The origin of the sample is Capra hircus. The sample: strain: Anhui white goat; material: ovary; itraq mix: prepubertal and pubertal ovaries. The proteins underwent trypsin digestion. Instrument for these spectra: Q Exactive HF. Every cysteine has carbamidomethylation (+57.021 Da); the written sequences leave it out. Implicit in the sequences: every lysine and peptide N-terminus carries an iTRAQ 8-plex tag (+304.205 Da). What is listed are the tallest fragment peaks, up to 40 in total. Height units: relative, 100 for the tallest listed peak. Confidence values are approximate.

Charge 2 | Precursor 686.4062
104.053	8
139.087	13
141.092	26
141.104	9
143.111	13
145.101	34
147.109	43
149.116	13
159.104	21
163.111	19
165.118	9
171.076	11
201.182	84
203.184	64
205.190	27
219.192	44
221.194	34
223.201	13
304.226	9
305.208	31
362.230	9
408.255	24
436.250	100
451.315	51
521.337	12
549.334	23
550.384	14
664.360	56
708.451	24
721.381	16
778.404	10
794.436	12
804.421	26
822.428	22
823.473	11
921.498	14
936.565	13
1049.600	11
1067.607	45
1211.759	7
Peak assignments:
451.32: y1
550.38: y2
708.45: y4
823.47: y5
936.57: y6
436.25: b1
549.33: b2
664.36: b3
721.38: b4
822.43: b5
921.50: b6
804.42: b5-H2O
408.26: a1
521.34: a2
794.44: a5
104.05: imm. M
305.21: intact tag
Suggested sequence: MLDGTVK (0.99)
Formula: C46[13C]14H106N14[15N]2O17S
Theoretical neutral mass: 1370.8053 Da
Intensity explained: 45%
Bonds covered: 6 of 6
Stretches of unproven order: none